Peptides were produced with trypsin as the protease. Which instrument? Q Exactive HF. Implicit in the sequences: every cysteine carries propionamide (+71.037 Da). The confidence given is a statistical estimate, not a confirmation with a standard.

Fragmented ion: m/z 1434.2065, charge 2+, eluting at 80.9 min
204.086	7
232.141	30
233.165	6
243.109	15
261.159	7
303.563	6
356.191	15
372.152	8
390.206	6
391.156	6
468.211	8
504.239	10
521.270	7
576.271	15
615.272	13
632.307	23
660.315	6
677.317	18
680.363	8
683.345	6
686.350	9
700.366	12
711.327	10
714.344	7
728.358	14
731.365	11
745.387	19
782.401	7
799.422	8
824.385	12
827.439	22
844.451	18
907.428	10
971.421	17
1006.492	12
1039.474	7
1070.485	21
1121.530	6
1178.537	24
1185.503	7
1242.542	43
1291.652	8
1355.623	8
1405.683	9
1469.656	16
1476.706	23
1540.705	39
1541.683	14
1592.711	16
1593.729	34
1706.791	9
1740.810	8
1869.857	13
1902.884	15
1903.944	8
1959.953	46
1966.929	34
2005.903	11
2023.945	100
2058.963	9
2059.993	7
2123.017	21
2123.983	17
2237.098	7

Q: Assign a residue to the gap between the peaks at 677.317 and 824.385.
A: That is a gap of 147.068, so it matches phenylalanine (F) (residue mass 147.068).

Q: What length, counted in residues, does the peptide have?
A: 27 amino acid residues.

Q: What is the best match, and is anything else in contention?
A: LFENQLVGPESIANIGDVM(+15.99)FTGTADGR, probability 90%

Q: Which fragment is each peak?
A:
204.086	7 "?"
232.141	30 "y2"
233.165	6 "a2"
243.109	15 "internal NQ"
261.159	7 "b2"
303.563	6 "?"
356.191	15 "internal NQL"
372.152	8 "internal ENQ"
390.206	6 "b3"
391.156	6 "?"
468.211	8 "?"
504.239	10 "b4"
521.270	7 "?"
576.271	15 "y6"
615.272	13 "b5-17"
632.307	23 "b5"
660.315	6 "?"
677.317	18 "y7"
680.363	8 "?"
683.345	6 "?"
686.350	9 "?"
700.366	12 "?"
711.327	10 "?"
714.344	7 "?"
728.358	14 "b6-17"
731.365	11 "?"
745.387	19 "b6"
782.401	7 "?"
799.422	8 "?"
824.385	12 "y8"
827.439	22 "b7-17"
844.451	18 "b7"
907.428	10 "y9-64"
971.421	17 "y9"
1006.492	12 "y10-64"
1039.474	7 "?"
1070.485	21 "y10"
1121.530	6 "?"
1178.537	24 "y12-64"
1185.503	7 "y11"
1242.542	43 "y12"
1291.652	8 "?"
1355.623	8 "y13"
1405.683	9 "?"
1469.656	16 "y14"
1476.706	23 "y15-64"
1540.705	39 "y15"
1541.683	14 "?"
1592.711	16 "?"
1593.729	34 "?"
1706.791	9 "?"
1740.810	8 "y17"
1869.857	13 "y18"
1902.884	15 "?"
1903.944	8 "?"
1959.953	46 "?"
1966.929	34 "y19"
2005.903	11 "y20-18"
2023.945	100 "y20"
2058.963	9 "?"
2059.993	7 "?"
2123.017	21 "y21"
2123.983	17 "?"
2237.098	7 "?"

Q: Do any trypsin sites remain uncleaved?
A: Missed sites: 0.

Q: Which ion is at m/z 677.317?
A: m/z 677.317 is identified as y7, representing the last 7 residues (TGTADGR), charge 1+.

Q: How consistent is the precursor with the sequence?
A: Calculated m/z: 1434.1976; error: +6.2 ppm.